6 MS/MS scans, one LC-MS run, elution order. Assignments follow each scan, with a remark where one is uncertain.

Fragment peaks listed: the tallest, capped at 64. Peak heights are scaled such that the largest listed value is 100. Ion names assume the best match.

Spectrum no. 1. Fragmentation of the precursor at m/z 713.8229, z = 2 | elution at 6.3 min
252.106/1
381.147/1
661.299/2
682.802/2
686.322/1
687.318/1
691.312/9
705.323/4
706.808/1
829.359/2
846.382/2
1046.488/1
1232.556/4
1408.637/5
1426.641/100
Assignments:
846.382 y6
1046.488 y8 +SL
1232.556 y10 +GE
252.106 b2 +(+57.02)-HG
381.147 b3 +E
Suggested sequence: (+57.02)-HGESLWNQENR
Est. probability: 30%
Not ruled out: H(+57.02)GESLWNQENR - 5%; something unlisted - 65%
Same sequence; the site is what is uncertain.

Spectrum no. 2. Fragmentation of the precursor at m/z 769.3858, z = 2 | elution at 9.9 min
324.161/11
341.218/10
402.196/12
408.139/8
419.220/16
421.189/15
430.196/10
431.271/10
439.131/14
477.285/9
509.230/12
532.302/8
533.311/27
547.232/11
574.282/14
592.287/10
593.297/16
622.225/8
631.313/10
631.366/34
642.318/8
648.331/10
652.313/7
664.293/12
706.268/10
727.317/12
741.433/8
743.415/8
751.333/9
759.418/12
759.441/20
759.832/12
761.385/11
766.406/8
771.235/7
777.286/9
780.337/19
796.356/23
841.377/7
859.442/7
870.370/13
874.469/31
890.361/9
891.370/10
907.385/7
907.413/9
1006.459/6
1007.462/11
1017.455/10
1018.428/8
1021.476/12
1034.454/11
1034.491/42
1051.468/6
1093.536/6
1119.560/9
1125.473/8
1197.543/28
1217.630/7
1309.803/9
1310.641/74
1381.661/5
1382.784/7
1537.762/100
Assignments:
419.220 y4
532.302 y5 +L
631.366 y6 +V
759.441 y7 +Q
874.469 y8 +D
1034.491 y9 +C(+57.02)
1197.543 y10 +Y
1310.641 y11 +L
1381.661 y12 +A
341.218 b3 +(+57.02)-VAL
907.385 b7
1006.459 b8 +V
1119.560 b9 +L
402.196 y4-NH3
741.433 y7-H2O
1017.455 y9-NH3
509.230 y9-NH3 2+
890.361 b7-NH3
1537.762 prec
Suggested sequence: (+57.02)-VALYC(+57.02)DQVLQGSK
Est. probability: 85%
Not ruled out: something unlisted - 15%

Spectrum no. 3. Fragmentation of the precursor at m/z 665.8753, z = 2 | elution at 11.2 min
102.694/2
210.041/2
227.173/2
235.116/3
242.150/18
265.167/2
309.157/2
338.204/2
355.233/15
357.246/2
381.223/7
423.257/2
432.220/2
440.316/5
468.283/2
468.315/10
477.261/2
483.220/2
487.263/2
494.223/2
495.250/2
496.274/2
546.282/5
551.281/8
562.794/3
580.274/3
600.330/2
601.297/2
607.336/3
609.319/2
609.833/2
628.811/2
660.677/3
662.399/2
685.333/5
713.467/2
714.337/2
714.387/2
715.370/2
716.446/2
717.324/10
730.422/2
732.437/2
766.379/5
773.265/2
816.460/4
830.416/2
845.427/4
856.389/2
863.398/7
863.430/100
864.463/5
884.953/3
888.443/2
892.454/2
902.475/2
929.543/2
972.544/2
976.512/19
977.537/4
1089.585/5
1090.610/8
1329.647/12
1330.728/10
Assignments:
381.223 y3 +PHK
766.379 y7
863.430 y8 +P
432.220 y8 2+
976.512 y9 +L
1089.585 y10 +I
242.150 b2 +LQ
355.233 b3 +I
468.315 b4 +L
845.427 y8-H2O
600.330 y11-H2O 2+
338.204 b3-NH3
227.173 int IL
235.116 int PH
483.220 int PVDGN
Suggested sequence: LQILPVDGNPHK
Est. probability: 90%

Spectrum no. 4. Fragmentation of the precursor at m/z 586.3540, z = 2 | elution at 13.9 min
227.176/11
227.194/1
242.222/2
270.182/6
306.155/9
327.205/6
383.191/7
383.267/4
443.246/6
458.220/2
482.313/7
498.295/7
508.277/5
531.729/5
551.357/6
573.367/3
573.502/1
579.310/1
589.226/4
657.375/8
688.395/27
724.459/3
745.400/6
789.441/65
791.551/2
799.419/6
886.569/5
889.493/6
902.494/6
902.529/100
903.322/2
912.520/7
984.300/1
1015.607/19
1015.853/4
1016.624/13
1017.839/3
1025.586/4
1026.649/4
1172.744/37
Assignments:
573.367 y4
688.395 y5 +D
789.441 y6 +T
902.529 y7 +L
270.182 b3 +IGV
383.267 b4 +L
1025.586 b9
443.246 y7-NH3 2+
458.220 int TDIQ
Suggested sequence: IGVLTDIQK(+57.02)K
Est. probability: 60%
Not ruled out: IGVLTD(+57.02)IQKK - 5%; something unlisted - 35%
Same sequence; the site is what is uncertain.

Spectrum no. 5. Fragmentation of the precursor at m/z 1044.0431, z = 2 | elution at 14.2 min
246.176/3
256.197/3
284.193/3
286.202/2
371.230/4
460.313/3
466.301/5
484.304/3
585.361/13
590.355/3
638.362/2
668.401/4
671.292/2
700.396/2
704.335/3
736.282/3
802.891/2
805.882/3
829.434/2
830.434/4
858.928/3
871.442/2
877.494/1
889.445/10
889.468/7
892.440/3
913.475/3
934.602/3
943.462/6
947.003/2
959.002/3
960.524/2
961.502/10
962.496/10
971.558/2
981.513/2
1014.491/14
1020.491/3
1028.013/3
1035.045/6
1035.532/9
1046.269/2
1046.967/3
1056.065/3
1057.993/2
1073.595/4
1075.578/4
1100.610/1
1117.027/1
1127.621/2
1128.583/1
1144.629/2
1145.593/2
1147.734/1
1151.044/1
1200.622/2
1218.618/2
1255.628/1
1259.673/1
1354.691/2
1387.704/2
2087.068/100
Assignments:
460.313 y4
889.468 y8
1073.595 y10 +LA
1144.629 y11 +A
1387.704 y13 +EN
858.928 y16 2+ +LTD
959.002 y18 2+ +IS
284.193 b2 +(+57.02)-LI
371.230 b3 +S
484.304 b4 +L
585.361 b5 +T
700.396 b6 +D
829.434 b7 +E
943.462 b8 +N
1014.491 b9 +A
1255.628 b12 +LAG
871.442 y8-H2O
466.301 b4-H2O
1035.045 prec-H2O 2+
1035.532 prec-NH3 2+
Suggested sequence: (+57.02)-LISLTDENALAGNEELTVK
Est. probability: 90%

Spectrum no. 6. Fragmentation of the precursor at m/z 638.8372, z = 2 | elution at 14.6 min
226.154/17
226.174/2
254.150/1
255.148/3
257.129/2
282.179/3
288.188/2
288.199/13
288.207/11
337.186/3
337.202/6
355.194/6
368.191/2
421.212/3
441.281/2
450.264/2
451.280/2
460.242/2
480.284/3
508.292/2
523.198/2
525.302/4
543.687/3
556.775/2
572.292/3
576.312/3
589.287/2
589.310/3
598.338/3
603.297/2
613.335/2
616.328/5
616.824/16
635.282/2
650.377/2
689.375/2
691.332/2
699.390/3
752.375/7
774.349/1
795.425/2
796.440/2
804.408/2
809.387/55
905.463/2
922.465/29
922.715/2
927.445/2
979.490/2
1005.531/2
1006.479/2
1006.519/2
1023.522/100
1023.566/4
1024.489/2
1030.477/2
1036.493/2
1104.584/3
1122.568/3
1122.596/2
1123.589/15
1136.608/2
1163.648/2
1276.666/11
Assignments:
288.199 y2 +IR
589.310 y4 +WD
752.375 y5 +Y
809.387 y6 +G
922.465 y7 +L
1023.522 y8 +T
1122.596 y9 +V
254.150 b2 +(+57.02)-PV
355.194 b3 +T
525.302 b5 +LG
572.292 y4-NH3
905.463 y7-NH3
1005.531 y8-H2O
1006.519 y8-NH3
1104.584 y9-H2O
337.186 b3-H2O
450.264 b4-H2O
226.154 a2
1276.666 prec
Suggested sequence: (+57.02)-PVTLGYWDIR
Est. probability: 85%
Not ruled out: something unlisted - 15%

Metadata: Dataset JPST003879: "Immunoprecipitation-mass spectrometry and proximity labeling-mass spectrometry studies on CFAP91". The sample was taken from Mus musculus. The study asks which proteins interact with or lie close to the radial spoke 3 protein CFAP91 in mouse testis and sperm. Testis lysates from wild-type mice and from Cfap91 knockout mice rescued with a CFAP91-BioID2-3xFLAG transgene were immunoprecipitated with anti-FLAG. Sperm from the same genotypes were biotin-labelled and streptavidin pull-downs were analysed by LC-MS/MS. Sample details: method: nanoLC-MS/MS, timsTOF Pro. Protein cleavage by trypsin.